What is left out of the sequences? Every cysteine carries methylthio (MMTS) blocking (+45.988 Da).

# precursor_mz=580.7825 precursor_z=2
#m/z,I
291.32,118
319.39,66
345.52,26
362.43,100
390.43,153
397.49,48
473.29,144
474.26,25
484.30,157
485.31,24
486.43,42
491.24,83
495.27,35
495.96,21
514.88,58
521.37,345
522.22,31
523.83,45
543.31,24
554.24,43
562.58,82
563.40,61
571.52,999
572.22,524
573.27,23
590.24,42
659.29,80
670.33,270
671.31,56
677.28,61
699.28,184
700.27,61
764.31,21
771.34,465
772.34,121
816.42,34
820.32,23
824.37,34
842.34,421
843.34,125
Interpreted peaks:
- 484.30: y4
- 670.33: y6
- 771.34: y7
- 842.34: y8
- 495.27: y9++
- 523.83: y10++
- 390.43: b5
- 491.24: b6
- 590.24: b7
- 677.28: b8
- 764.31: b9
- 554.24: y5-NH3
- 824.37: y8-H2O
- 473.29: b6-H2O
- 659.29: b8-H2O
- 291.32: a4
- 474.26: b6-H2O 13C
- 485.31: y4 13C
- 671.31: y6 13C
- 772.34: y7 13C
- 843.34: y8 13C
Best match: GGGFATVSSSYK
Probability: 99%
Modifications: none | Chemical formula: C51H77N13O18 | Calculated mass: 1159.5510 Da | Precursor error: -0.4 ppm | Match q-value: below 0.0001 | Residues the ladder does not order: S10-K12

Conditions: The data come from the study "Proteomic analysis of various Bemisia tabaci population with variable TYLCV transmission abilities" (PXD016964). The sample is from Bemisia tabaci. Recorded for this sample: material: whole adult insects; medium: cotton seedlings. Proteins were proteolysed with trypsin. Data were collected on LTQ Orbitrap Velos. Fragment tolerance: 0.5 m/z.